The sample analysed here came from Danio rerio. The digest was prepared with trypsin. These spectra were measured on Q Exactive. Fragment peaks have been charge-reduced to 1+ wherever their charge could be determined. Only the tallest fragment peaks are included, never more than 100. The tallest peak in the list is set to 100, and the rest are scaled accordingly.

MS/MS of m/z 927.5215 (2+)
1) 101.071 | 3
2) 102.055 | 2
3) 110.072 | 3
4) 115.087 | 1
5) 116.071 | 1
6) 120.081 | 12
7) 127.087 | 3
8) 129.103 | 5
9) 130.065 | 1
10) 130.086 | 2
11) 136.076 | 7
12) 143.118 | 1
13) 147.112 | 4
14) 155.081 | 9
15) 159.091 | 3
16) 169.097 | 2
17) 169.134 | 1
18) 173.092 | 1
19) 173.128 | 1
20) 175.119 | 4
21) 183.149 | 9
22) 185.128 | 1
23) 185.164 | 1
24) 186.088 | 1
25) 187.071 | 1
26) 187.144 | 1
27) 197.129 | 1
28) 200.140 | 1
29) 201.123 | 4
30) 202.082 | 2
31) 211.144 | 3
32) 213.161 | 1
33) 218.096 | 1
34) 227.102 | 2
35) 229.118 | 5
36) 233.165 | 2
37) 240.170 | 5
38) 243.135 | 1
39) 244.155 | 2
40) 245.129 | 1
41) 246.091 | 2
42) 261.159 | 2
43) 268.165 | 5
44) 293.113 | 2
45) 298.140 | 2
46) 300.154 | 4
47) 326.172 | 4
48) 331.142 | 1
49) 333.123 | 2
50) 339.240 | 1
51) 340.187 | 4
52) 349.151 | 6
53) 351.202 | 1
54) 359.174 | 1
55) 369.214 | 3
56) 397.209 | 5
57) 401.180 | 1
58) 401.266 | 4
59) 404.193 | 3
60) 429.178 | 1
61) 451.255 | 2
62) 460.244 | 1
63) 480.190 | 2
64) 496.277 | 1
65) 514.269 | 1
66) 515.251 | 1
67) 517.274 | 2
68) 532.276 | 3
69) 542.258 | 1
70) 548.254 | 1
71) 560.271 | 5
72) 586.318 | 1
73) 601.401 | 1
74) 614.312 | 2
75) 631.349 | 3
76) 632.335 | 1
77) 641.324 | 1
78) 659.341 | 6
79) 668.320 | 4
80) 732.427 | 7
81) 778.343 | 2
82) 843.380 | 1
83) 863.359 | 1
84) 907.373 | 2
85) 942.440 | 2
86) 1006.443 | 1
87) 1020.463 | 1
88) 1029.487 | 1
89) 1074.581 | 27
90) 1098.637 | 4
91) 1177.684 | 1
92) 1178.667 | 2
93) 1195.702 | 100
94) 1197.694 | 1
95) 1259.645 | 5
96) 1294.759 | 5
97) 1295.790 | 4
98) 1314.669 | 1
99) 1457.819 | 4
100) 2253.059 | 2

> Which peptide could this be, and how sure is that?
GPIEYVPPATVEVLLTR (99%)

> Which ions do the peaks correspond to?
175.119	y1 +R
601.401	y5
1098.637	y10
1195.702	y11 +P
1294.759	y12 +V
1457.819	y13 +Y
155.081	b2 +GP
268.165	b3 +I
397.209	b4 +E
560.271	b5 +Y
659.341	b6 +V
1177.684	y11-H2O
1178.667	y11-NH3
542.258	b5-H2O
641.324	b6-H2O
127.087	a2
240.170	a3
369.214	a4
532.276	a5
169.097	int PA
169.134	int VP-CO
173.092	int AT
173.128	int TV-CO
183.149	int PI-CO
185.164	int VL-CO
197.129	int VP
201.123	int TV
211.144	int PI
213.161	int VL
229.118	int VE
243.135	int IE
293.113	int EY
340.187	int PIE
102.055	immonium E
136.076	immonium Y

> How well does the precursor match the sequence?
Against the calculated m/z of 927.5222, the error is -0.8 ppm.

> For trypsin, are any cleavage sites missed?
Missed sites: 0.

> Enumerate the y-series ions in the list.
y1, y5, y10, y11, y12 and y13.

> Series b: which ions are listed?
b2, b3, b4, b5 and b6.